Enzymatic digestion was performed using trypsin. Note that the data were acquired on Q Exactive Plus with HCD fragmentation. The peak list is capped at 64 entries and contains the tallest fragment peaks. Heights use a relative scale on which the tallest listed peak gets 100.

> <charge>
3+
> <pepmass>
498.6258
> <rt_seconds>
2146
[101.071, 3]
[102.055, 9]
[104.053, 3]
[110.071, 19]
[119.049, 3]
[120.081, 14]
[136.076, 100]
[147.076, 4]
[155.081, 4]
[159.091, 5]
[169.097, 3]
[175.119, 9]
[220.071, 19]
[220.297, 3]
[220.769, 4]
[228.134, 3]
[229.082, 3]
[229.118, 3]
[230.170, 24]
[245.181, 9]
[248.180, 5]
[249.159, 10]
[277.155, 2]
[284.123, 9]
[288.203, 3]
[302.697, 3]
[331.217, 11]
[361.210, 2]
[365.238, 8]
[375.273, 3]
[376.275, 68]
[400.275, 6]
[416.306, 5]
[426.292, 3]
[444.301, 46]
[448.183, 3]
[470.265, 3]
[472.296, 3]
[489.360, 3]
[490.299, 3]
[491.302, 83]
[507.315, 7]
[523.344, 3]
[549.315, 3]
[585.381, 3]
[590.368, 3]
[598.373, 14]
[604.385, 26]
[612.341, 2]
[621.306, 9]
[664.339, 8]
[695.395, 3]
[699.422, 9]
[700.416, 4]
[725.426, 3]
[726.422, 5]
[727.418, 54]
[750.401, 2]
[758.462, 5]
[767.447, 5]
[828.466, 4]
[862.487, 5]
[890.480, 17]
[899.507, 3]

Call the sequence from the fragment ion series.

The precursor has m/z 498.6258 and charge 3+, which gives a neutral mass of 1492.856 Da.

Starting from water plus a proton (19.018), the y series reads from the C-terminus:
y1 376.275: +357.257 = K(+229.16)
y2 491.302: +115.027 = D
y3 604.385: +113.083 = L/I
y4 767.447: +163.062 = Y
Interval from the last y ion to the full peptide (MH+): 726.42 = residues left unassigned

b ladder, read from the N-terminal end, beginning with a proton (1.007):
b1 331.217: +330.210 = T with the terminal +229.16
b2 444.301: +113.084 = L/I
b4 598.373: +154.072 = a gap that could be G + P
b5 727.418: +129.045 = E
b6 890.480: +163.062 = Y
Difference between MH+ less water and the last b ion: 585.37 = residues left unassigned

These singly charged ions give only part of the sequence: (+229.16)-TL{154.072}EYLDK(+229.16). Each L may be isoleucine.

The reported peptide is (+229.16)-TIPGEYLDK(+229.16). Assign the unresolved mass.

154.072 = PG (calculated 154.074)
Peptide mass: 1492.854 Da (calculated).

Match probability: 0.99
Ions assigned: imm. E at 102.055 | imm. Y at 136.076 | int(PG) at 155.081 | int(LD) at 229.118 | whole tag at 230.170 | int(YL-CO) at 249.159 | int(YL) at 277.155 | int(PGE) at 284.123 | y3++ at 302.697 | b1 at 331.217 | y1 at 376.275 | a2 at 416.306 | b2-H2O at 426.292 | b2 at 444.301 | y2 at 491.302 | b3-H2O at 523.344 | b4 at 598.373 | y3 at 604.385 | a5 at 699.422 | b5 at 727.418 | y4 at 767.447 | a6 at 862.487 | b6 at 890.480